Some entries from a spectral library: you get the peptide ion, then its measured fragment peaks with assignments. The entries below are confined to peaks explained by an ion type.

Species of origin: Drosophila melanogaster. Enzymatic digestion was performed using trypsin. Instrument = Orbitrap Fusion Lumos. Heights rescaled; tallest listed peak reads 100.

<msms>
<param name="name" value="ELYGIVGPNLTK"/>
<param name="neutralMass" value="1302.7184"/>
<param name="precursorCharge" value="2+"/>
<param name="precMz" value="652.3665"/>
<mzs>129.102 130.085 136.075 147.112 215.138 243.133 334.176 388.182 445.208 463.213 572.338 629.360 728.429 841.512 898.526 1061.589</mzs>
<intensities>4 4 31 6 33 15 7 15 21 14 13 81 100 17 43 62</intensities>
<ann>"y1-H2O+" "y1-NH3+" "immonium Y" "y1+" "a2+" "b2+" "LYG internal" "b3-H2O+" "b4-H2O+" "b4+" "y5+" "y6+" "y7+" "y8+" "y9+" "y10+"</ann>
</msms>
Confidence: almost certain

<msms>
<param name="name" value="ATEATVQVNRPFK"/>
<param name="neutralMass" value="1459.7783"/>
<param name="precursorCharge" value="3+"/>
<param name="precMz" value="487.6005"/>
<mzs>130.085 145.095 147.110 155.080 173.090 173.127 183.074 201.085 201.124 203.101 213.085 228.132 231.095 284.122 302.133 342.175 391.232 436.245 535.811 536.299 547.332 644.353 661.380 686.376 743.408 760.443 871.476 888.505 987.573 1088.619 1141.640 1142.614 1159.659 1270.689 1288.701 1389.751</mzs>
<intensities>2 19 4 9 17 6 2 3 2 7 3 3 6 11 10 4 6 8 3 2 4 4 28 4 4 50 14 90 51 57 9 2 87 37 100 25</intensities>
<ann>"y1-NH3+" "a2+" "y1+" "b2-H2O+" "b2+" "TV-CO internal" "EA-H2O internal" "EA internal" "TV internal" "TE-CO internal" "TE-H2O internal" "VQ internal" "TE internal" "b3-H2O+" "b3+" "QVN internal" "y3+" "y7-NH3++" "y9-H2O++" "y9-NH3++" "y4+" "y5-NH3+" "y5+" "y12-H2O++" "y6-NH3+" "y6+" "y7-NH3+" "y7+" "y8+" "y9+" "y10-H2O+" "y10-NH3+" "y10+" "y11-H2O+" "y11+" "y12+"</ann>
</msms>
Confidence: almost certain